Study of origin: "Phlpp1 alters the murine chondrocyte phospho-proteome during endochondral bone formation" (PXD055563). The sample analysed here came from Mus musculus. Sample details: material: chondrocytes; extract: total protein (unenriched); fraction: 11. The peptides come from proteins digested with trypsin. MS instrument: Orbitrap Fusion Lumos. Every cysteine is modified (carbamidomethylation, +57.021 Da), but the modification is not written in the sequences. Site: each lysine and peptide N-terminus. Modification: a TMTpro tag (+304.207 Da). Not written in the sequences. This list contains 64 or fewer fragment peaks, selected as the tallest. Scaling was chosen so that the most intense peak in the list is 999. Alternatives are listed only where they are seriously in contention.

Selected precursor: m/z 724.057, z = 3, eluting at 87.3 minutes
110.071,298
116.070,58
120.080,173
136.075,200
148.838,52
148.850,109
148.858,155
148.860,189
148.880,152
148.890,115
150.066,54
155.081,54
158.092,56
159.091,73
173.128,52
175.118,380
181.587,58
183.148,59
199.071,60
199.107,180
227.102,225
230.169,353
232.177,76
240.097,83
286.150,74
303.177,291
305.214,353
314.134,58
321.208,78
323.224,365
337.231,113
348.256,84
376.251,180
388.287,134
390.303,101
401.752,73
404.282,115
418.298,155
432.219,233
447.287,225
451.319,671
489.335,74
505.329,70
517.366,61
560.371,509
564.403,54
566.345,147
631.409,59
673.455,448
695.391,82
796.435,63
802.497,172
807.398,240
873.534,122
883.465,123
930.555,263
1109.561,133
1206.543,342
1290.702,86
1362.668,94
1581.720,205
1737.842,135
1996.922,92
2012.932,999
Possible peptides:
1. AALLEAGMPESTEDK [confident]
Protein match: (E3-independent) E2 ubiquitin-conjugating enzyme UBE2O (Ube2o, Q6ZPJ3)
Protein positions: 1274-1288
Species: Mus musculus
Observed mass: 2169.149 Da
What each peak is: 305.214 (cleaved tag) | 314.134 (PES internal) | 348.256 (a1) | 376.251 (b1) | 447.287 (b2) | 451.319 (y1) | 560.371 (b3) | 566.345 (y2) | 673.455 (b4) | 695.391 (y3) | 796.435 (y4) | 802.497 (b5) | 873.534 (b6) | 883.465 (y5) | 930.555 (b7) | 1109.561 (y7)